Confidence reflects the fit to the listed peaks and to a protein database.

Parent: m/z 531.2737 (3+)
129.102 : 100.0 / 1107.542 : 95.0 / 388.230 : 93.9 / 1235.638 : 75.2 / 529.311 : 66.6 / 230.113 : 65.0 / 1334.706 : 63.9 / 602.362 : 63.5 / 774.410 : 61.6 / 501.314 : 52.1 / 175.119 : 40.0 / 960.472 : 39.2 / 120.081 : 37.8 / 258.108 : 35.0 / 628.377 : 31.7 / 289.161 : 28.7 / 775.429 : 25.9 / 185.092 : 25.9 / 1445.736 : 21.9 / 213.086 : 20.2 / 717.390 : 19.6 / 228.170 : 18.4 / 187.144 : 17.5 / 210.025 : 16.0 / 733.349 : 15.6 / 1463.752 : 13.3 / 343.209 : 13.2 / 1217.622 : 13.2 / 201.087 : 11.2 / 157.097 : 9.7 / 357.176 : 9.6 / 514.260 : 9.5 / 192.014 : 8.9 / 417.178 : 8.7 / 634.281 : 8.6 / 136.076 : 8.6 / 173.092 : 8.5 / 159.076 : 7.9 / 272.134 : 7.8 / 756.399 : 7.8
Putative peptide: [Carbamidomethyl]-EAVNYALQNKADAK
ID confidence: 25%
Competing matches: E[Carbamidomethyl]AVNYALQNKADAK - 15%
The fragments leave the site open.
Interpreted peaks, taking the likeliest candidate:
mz,ion
129.102,y(1)-H2O
136.076,imm(Y)
159.076,a(1)
230.113,a(2)
258.108,b(2)
357.176,b(3)
634.281,b(5)
756.399,y(7)-H2O
774.410,y(7)
1217.622,y(11)-H2O
1235.638,y(11)
1334.706,y(12)

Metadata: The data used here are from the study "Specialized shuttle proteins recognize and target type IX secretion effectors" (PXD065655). The sample was taken from Flavobacterium johnsoniae. Sample details: strain: CJ1827 (streptomycin-resistant derivative of ATCC 17061); material: cell lysate; medium: Casitone Yeast Extract (CYE); extract: anti-GFP co-immunoprecipitation after DSSO cross-linking. The enzyme used for digestion was trypsin. Spectra were acquired on Q Exactive Plus. Note that fragments of known charge are reported as if singly charged.